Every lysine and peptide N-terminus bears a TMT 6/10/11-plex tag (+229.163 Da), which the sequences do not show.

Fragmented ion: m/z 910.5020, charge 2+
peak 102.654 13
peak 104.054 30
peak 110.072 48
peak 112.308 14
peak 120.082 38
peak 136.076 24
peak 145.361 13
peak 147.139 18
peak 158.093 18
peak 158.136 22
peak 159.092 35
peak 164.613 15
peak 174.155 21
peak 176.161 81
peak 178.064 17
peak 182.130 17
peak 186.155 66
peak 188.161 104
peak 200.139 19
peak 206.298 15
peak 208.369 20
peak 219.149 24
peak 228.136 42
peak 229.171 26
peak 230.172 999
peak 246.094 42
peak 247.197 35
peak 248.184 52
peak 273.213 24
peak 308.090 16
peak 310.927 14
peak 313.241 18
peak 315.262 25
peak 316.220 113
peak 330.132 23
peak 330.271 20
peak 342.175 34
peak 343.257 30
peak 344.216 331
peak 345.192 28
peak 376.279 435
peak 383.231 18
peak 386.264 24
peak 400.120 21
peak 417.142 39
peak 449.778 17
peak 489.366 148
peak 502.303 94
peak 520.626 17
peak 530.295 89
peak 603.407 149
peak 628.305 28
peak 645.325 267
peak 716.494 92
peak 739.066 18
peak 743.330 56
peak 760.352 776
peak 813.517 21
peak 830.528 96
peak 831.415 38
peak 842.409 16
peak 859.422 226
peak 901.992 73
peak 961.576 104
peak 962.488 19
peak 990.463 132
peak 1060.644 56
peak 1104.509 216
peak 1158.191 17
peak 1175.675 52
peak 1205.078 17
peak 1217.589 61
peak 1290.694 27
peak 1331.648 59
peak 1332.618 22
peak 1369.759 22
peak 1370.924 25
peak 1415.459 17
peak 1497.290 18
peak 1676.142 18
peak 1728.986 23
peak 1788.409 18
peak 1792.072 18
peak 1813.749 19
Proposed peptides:
* NWDDVMNLNIK [99%]
Molecular formula: C75[13C]8H132N18[15N]2O23S | Matched intensity: 79% | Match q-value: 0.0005 | Neutral mass: 1818.989 Da | Order not fixed by the main ion series: none
Explained peaks: 104.054 = imm. M, 159.092 = imm. W, 200.139 = int NL-CO, 228.136 = int NL, 230.172 = tag ion, 246.094 = int MN, 316.220 = a1, 330.132 = int DDV, 344.216 = b1, 376.279 = y1, 417.142 = int WDD, 489.366 = y2, 502.303 = a2, 530.295 = b2, 603.407 = y3, 628.305 = b3-NH3, 645.325 = b3, 716.494 = y4, 743.330 = b4-NH3, 760.352 = b4, 813.517 = y5-NH3, 830.528 = y5, 859.422 = b5, 901.992 = precursor-NH3++, 961.576 = y6, 990.463 = b6, 1060.644 = y7, 1104.509 = b7, 1175.675 = y8, 1217.589 = b8, 1290.694 = y9, 1331.648 = b9

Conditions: TMT-labelled peptides; LC-MS/MS with Top10 HCD, isolation window 2, stepped collision energy 45, 60 min gradient. Protein cleavage by trypsin. The fragments were produced by HCD.